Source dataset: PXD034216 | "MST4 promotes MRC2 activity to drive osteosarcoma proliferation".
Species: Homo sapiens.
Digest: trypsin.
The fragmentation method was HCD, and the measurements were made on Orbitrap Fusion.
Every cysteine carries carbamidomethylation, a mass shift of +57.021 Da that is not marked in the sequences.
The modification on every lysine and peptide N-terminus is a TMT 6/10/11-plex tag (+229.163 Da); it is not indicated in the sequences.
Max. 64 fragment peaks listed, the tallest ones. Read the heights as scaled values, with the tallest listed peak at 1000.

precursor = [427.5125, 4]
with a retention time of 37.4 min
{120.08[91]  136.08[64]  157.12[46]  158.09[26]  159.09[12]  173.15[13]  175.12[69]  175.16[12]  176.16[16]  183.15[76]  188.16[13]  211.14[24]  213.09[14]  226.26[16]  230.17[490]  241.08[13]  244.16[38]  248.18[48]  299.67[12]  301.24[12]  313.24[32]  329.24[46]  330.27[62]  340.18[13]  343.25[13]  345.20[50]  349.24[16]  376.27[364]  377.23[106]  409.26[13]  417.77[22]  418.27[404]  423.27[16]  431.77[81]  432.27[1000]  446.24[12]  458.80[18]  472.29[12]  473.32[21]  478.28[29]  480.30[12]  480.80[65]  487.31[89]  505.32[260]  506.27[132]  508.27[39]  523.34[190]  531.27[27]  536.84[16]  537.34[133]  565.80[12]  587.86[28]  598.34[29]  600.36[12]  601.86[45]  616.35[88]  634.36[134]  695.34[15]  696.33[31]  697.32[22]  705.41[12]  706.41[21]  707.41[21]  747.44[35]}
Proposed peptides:
#1 FEKPLEEK	99%
PTMs: only the fixed ones; Elemental formula: C71[13C]12H134N13[15N]3O21; Calculated mass: 1706.0223 Da; Bond coverage: 6 of 7; From protein: SERPINE1 mRNA-binding protein 1 (SERBP1, Q8NC51); Protein positions: 138-145; Neutral mass: 1706.021 Da; Residues whose order the peaks leave open: F1-E2
Peak identities:
ion	m/z
y1	376.27
y2	505.32
y3	634.36
y4	747.44
b2	506.27
b3++	432.27
b4++	480.80
b5++	537.34
b6++	601.86
y2-H2O	487.31
y2-H2O++	244.16
y3-H2O	616.35
b3-H2O++	423.27
a1	349.24
a2	478.28
int. PL-CO	183.15
int. PL	211.14
int. PLE	340.18
F immonium	120.08
cleaved tag	230.17